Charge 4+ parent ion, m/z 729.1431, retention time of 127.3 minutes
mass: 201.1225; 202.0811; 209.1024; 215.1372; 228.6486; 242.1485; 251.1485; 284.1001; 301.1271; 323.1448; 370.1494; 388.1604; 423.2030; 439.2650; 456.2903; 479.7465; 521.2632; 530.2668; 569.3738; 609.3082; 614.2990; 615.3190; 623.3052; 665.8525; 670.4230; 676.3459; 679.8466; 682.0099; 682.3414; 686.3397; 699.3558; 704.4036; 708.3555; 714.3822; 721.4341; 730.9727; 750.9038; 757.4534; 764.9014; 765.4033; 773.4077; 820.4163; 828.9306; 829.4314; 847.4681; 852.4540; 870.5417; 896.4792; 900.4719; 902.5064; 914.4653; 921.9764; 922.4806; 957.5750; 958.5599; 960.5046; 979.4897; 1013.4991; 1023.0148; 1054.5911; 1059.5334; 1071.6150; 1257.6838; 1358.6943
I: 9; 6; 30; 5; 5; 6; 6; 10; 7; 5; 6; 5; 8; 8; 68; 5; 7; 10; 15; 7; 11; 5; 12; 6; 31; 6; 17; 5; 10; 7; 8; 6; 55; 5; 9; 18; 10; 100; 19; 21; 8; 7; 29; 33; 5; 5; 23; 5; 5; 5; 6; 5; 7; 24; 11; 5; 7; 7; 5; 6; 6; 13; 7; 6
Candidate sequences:
1. AHNGSLQHLTWLGLQWNSLSTLPAIR 0.99
Mods: none | Calculated mass: 2912.5409 Da | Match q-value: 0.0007 | Stretches of unproven order: A1-H2, G4-Q7, G13-L14, A24-R26
Fragment ions: 201.1225 int(SL); 202.0811 int(NS); 209.1024 b2; 215.1372 int(LT); 228.6486 y4++; 242.1485 int(LQ); 251.1485 int(HL); 301.1271 int(WN); 323.1448 b3; 370.1494 int(WNS-H2O); 388.1604 int(WNS); 423.2030 b8++; 439.2650 y4-NH3; 456.2903 y4; 479.7465 b9++; 521.2632 b10-H2O++; 530.2668 b10++; 569.3738 y5; 614.2990 b11-H2O++; 623.3052 b11++; 670.4230 y6; 679.8466 b12++; 682.0099 b18+++; 682.3414 b18+++ isotope; 699.3558 b13-H2O++; 708.3555 b7; 757.4534 y7; 764.9014 b14++; 765.4033 b14++ isotope; 820.4163 b15-NH3++; 828.9306 b15++; 829.4314 b15++ isotope; 852.4540 b23+++; 870.5417 y8; 921.9764 b16++; 922.4806 b16++ isotope; 957.5750 y9; 1013.4991 b18-H2O++; 1054.5911 y10-NH3; 1059.5334 b10; 1071.6150 y10; 1257.6838 y11; 1358.6943 b12

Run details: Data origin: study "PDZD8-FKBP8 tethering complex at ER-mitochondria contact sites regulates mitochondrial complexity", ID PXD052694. This sample is of Mus musculus origin. Biotin 50 µM 30 min labeling; SDS lysis, acetone precipitation, urea denaturation, reduction/alkylation, trypsin digestion, streptavidin bead enrichment of biotinylated peptides; nano-LC C18 120 min gradient, Q Exactive Plus, top-15 HCD DDA. The peptides come from proteins digested with trypsin.